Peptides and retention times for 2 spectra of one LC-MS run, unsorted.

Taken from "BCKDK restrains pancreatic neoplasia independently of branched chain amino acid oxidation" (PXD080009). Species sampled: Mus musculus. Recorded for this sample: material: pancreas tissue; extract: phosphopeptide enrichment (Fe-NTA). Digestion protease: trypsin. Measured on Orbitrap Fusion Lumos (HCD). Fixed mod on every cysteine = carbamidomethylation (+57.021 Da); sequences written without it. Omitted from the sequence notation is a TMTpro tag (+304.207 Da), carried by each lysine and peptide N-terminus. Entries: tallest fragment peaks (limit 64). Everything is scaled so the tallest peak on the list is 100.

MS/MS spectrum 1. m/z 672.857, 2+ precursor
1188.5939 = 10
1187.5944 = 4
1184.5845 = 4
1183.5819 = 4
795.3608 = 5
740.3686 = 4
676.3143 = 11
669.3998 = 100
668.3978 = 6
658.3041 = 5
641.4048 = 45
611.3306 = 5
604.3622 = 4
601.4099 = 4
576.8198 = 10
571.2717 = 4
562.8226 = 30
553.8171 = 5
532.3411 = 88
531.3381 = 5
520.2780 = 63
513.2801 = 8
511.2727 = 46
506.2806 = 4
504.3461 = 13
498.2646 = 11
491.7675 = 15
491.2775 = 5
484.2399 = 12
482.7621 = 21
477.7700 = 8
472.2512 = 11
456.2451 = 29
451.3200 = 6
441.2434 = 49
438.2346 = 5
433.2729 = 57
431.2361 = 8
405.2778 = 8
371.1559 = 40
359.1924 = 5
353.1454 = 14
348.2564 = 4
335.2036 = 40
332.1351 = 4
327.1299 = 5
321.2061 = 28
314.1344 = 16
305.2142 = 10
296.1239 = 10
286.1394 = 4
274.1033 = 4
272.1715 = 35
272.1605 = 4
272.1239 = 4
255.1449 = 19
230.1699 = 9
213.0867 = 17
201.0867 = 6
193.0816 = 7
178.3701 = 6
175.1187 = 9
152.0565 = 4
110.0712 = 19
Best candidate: QVHPDTGISS
Confidence: very high
Other contenders: n/a
Explained peaks: {"669.3998": "b3", "532.3411": "b2", "520.2780": "b7^2", "433.2729": "b1", "441.2434": "b5^2", "511.2727": "b7-H2O^2", "641.4048": "a3", "371.1559": "int(PDTG)", "482.7621": "b6-H2O^2", "110.0712": "immonium H", "213.0867": "int(PD)", "314.1344": "int(PDT)", "491.7675": "b6^2", "504.3461": "a2", "484.2399": "int(PDTGI)", "676.3143": "y7", "576.8198": "b8^2", "305.2142": "tag ion", "296.1239": "int(PDT-H2O)", "405.2778": "a1", "193.0816": "y2", "658.3041": "y7-H2O", "359.1924": "int(TGIS)", "611.3306": "b9-H2O^2", "795.3608": "y8-H2O", "571.2717": "int(PDTGIS)", "274.1033": "int(DTG)", "272.1605": "int(TGI)"}
RT: 45.1 min

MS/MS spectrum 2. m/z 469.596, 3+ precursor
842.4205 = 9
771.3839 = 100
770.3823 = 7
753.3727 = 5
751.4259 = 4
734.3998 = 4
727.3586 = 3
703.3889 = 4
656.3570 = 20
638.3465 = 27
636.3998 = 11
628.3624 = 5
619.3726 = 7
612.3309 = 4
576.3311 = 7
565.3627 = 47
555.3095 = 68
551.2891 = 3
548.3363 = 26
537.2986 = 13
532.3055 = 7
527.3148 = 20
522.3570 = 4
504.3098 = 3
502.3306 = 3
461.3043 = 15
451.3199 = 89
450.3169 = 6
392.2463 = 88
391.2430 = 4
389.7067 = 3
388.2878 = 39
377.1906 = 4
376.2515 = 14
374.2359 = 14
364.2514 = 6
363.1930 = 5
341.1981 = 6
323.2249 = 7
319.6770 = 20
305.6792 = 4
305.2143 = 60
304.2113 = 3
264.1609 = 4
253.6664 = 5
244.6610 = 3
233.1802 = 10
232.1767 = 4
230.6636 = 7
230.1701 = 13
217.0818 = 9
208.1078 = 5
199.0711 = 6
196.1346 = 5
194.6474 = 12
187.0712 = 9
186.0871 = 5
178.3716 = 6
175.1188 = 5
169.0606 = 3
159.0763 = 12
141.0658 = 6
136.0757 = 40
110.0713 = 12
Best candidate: SYTDANK
Confidence: very high
Other contenders: n/a
Explained peaks: {"771.3839": "b4", "451.3199": "y1", "392.2463": "b1", "555.3095": "b2", "305.2143": "tag ion", "565.3627": "y2", "136.0757": "immonium Y", "638.3465": "b3-H2O", "548.3363": "y2-NH3", "527.3148": "a2", "656.3570": "b3", "537.2986": "b2-H2O", "159.0763": "int(DA-CO)", "636.3998": "y3", "217.0818": "int(TD)", "187.0712": "int(DA)", "842.4205": "b5", "619.3726": "y3-NH3", "199.0711": "int(TD-H2O)", "364.2514": "a1", "186.0871": "int(AN)", "753.3727": "b4-H2O", "628.3624": "a3", "734.3998": "y4-NH3", "751.4259": "y4"}
RT: 49.3 min